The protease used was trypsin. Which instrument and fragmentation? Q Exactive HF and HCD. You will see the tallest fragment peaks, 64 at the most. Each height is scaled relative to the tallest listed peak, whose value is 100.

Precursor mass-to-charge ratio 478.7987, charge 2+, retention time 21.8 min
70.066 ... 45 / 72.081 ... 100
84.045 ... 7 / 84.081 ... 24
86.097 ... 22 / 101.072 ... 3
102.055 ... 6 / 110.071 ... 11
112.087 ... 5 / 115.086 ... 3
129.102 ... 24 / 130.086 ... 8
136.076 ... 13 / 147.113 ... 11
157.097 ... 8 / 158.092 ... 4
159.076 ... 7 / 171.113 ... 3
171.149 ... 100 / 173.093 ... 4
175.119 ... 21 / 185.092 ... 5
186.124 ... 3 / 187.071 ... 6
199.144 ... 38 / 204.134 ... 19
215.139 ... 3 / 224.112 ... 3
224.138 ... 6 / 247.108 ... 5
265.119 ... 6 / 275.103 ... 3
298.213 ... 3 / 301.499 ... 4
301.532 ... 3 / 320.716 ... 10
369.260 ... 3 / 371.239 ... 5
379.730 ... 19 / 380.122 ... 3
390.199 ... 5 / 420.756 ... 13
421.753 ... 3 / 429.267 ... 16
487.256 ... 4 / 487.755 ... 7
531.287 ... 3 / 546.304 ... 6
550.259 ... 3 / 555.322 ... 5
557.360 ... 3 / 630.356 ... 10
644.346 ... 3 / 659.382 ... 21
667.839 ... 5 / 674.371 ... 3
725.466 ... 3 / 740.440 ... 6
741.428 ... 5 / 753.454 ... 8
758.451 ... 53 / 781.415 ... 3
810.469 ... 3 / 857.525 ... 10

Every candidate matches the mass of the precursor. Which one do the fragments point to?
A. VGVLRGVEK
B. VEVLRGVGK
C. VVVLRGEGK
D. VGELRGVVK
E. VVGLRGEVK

C.

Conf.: very high
Interpreted peaks: immonium V (72.081); immonium E-H2O (84.045); immonium K-NH3 (84.081); immonium L/I (86.097); immonium E (102.055); immonium R-NH3 (112.087); y(1)-H2O (129.102); y(1)-NH3 (130.086); y(1) (147.113); internal GE-CO (159.076); a(2) (171.149); y(2)-H2O (186.124); internal GE (187.071); b(2) (199.144); y(2) (204.134); b(3) (298.213); internal VLR (369.260); y(7)^2+ (379.730); y(4) (390.199); y(8)-NH3^2+ (420.756); y(8)^2+ (429.267); y(5) (546.304); y(6) (659.382); a(7) (725.466); y(7)-H2O (740.440); y(7)-NH3 (741.428); b(7) (753.454); y(7) (758.451); y(8) (857.525)